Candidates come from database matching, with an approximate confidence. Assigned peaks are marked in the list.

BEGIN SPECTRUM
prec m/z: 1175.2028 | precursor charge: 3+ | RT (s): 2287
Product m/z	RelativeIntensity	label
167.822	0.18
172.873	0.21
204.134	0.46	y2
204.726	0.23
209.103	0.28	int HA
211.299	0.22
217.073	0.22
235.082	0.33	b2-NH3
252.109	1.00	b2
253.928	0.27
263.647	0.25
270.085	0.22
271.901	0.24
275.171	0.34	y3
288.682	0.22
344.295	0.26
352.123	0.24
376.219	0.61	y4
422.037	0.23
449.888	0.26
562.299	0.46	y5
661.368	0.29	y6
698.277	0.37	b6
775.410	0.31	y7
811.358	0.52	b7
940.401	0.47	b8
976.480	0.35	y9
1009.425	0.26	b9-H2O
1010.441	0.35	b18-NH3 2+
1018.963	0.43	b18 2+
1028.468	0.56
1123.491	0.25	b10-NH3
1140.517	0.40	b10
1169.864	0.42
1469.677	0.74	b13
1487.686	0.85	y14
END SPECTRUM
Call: HNSTEEIESITLDPDHAFPDNNASNNVWTAGK [0.90]
Elemental formula: C150H223N43O56
Calculated mass: 3522.5924 Da
Mass error: -1.6 ppm
Explained intensity: 68%
Backbone bonds with an ion: 14 of 31
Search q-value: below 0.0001
Source protein: Aminopeptidase N-like protein peptidase family M1 (Fjoh_3437, A5FEB2)
Stretches of unproven order: H1-N2, S3-E6, S9-I10, T11-D13, P14-F18, P19-A23, S24-N25, G31-K32

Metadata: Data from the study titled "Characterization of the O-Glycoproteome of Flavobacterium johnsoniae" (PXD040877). Taxon: Flavobacterium johnsoniae UW101. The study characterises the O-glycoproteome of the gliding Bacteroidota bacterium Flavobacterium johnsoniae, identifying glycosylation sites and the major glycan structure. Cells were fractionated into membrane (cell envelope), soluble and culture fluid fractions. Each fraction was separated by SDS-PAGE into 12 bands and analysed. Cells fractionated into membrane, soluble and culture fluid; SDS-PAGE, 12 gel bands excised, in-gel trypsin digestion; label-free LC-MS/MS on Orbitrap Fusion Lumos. Recorded for this sample: strain: UW101; extract: SDS-PAGE gel bands, trypsin digest. Proteins were cut into peptides with trypsin. The mass spectrometer used for acquisition was Orbitrap Fusion Lumos.